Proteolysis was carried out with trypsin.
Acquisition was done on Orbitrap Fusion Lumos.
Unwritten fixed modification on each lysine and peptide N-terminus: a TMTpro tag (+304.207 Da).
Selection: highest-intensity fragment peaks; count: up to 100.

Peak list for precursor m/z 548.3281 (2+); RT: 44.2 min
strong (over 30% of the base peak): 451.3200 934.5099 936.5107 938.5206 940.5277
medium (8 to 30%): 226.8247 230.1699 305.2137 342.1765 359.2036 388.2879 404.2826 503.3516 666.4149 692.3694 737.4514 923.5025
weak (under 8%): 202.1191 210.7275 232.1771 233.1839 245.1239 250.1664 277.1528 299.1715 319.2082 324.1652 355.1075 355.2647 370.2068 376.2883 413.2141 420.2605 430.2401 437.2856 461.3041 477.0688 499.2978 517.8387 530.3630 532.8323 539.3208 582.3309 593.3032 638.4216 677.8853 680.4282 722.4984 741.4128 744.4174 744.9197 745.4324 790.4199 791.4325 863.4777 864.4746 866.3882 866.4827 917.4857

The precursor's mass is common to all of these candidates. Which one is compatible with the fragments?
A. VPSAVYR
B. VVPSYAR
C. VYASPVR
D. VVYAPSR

Choose D, VVYAPSR. Count of matched b and y ions: 2 for A, 4 for B, 2 for C and 8 for D.

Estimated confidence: 95%
Explained peaks: y3 at 359.2036, y4 at 430.2401, y5 at 593.3032, y6 at 692.3694, b1 at 404.2826, b2 at 503.3516, b3 at 666.4149, b4 at 737.4514, y2-NH3 at 245.1239, y3-NH3 at 342.1765, y4-NH3 at 413.2141, a1 at 376.2883, a3 at 638.4216, precursor-H2O^2+ at 539.3208, whole tag at 305.2137